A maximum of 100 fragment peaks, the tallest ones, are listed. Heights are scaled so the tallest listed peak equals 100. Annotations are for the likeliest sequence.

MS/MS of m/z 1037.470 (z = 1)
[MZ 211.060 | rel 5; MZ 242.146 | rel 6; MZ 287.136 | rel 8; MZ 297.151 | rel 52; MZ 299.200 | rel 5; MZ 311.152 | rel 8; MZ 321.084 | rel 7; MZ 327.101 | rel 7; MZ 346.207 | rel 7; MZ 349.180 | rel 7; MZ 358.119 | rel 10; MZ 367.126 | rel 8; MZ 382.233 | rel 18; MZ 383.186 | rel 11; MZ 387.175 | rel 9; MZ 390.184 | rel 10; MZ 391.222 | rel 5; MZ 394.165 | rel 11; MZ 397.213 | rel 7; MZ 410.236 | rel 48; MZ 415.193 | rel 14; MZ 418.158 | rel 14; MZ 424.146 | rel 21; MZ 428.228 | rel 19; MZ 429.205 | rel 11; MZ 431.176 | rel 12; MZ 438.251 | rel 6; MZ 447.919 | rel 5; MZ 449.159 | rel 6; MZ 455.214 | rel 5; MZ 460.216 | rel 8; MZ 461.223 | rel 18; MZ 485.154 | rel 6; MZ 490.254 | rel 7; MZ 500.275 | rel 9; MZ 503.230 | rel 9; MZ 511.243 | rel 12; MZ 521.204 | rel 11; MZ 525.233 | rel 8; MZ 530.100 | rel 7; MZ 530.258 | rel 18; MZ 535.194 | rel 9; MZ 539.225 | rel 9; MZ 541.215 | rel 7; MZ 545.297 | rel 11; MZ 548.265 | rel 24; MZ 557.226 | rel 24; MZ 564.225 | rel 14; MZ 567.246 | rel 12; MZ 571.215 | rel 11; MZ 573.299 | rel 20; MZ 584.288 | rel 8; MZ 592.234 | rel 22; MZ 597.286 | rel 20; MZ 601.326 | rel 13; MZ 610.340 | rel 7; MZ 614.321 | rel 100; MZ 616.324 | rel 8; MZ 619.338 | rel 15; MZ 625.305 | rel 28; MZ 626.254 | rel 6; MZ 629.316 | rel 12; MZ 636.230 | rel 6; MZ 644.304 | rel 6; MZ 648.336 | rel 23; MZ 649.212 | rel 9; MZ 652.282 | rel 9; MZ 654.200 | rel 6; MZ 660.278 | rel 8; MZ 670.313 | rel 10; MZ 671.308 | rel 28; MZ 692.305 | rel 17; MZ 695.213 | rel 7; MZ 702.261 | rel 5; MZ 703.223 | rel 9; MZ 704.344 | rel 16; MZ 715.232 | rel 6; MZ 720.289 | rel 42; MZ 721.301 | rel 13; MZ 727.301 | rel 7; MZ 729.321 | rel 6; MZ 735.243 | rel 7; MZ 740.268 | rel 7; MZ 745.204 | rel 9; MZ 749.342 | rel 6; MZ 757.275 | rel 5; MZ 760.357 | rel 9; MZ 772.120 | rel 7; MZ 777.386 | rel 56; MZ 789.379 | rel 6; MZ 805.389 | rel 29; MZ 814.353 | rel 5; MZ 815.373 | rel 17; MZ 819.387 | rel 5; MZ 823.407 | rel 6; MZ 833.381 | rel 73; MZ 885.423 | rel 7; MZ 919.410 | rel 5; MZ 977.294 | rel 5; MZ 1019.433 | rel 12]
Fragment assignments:
- 297.151: PAQ internal
- 410.236: PAQL internal
- 424.146: b3
- 428.228: y3-H2O
- 460.216: YPAQ internal
- 521.204: b4
- 592.234: b5
- 597.286: y5-NH3
- 614.321: y5
- 692.305: a6
- 720.289: b6
- 721.301: b6 13C
- 760.357: y6-NH3
- 777.386: y6
- 805.389: a7
- 815.373: b7-H2O
- 833.381: b7
- 1019.433: precursor-H2O
Likeliest peptide: MEYPAQLW
Certainty: 0.99
Runners-up: n/a
Modified residues: none
Chemical formula: C49H68N10O13S
Calculated monoisotopic mass: 1036.4688 Da
Share of listed intensity explained: 42%
Bonds covered: 6 of 7
Source protein: AP-5 complex subunit beta-1 (AP5B1, Q2VPB7)
Residues: 58-65
Species: Homo sapiens
Observed mass: 1036.463 Da
Order not fixed by the main ion series: M1-E2

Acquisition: Sample from Homo sapiens. Pleural effusion cells lysed; HLA class I complexes immunoprecipitated with W6/32 on Protein A resin, eluted with 10% acetic acid, filtered through a 5 kDa cutoff; Evosep One Whisper 20 SPD, timsTOF Pro 2 DDA with iRT peptides. Sample conditions: material: pleural effusion cells; clinical group: epithelioid malignant pleural mesothelioma; extract: HLA class I peptides (W6/32 immunoprecipitation). Enzyme field: none; sample not digested. The instrument in this experiment was Bruker Daltonics timsTOF series.